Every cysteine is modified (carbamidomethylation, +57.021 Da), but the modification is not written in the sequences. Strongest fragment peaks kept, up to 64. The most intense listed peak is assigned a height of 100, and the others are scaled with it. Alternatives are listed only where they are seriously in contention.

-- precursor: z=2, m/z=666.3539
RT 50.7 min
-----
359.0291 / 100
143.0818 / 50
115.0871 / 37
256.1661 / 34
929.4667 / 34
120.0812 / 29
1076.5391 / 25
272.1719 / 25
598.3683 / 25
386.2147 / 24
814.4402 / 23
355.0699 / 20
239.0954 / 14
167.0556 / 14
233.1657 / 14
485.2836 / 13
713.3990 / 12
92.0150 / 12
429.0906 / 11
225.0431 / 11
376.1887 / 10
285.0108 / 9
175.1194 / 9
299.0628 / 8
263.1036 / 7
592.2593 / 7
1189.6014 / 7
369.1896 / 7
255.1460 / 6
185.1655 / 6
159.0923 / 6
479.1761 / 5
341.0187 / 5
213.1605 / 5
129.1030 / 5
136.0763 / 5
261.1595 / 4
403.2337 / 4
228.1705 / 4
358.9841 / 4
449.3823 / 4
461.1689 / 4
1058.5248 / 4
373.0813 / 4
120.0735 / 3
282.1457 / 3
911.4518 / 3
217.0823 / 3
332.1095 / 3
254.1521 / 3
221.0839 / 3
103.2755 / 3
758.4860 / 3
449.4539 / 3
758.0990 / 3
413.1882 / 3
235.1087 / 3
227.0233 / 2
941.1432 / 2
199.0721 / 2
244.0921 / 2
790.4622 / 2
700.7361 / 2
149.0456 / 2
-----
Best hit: [Carbamyl]-VLFDTDLVNPR
P(correct): 85%
Close rivals: none found
Precursor error: +3.9 ppm | Backbone bonds with an ion: 10 of 10 | Measured neutral mass: 1330.693 Da | Order not fixed by the main ion series: none
Peak identities:
* 115.0871 = a1
* 120.0812 = imm. F
* 143.0818 = b1
* 175.1194 = y1
* 185.1655 = int LV-CO
* 199.0721 = int DT-H2O
* 213.1605 = int LV
* 217.0823 = int DT
* 228.1705 = a2
* 233.1657 = int LF-CO
* 235.1087 = int FD-CO
* 255.1460 = y2-NH3
* 256.1661 = b2
* 261.1595 = int LF
* 263.1036 = int FD
* 272.1719 = y2
* 332.1095 = int DTD
* 369.1896 = y3-NH3
* 376.1887 = int LFD
* 386.2147 = y3
* 403.2337 = b3
* 479.1761 = int FDTD
* 485.2836 = y4
* 598.3683 = y5
* 713.3990 = y6
* 814.4402 = y7
* 911.4518 = y8-H2O
* 929.4667 = y8
* 1058.5248 = y9-H2O
* 1076.5391 = y9

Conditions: Species of origin: Sus scrofa domesticus. Conditions of this sample: material: decellularized heart extracellular matrix hydrogel. Digested with trypsin. Tandem mass spectra were obtained on Q Exactive HF by means of HCD fragmentation.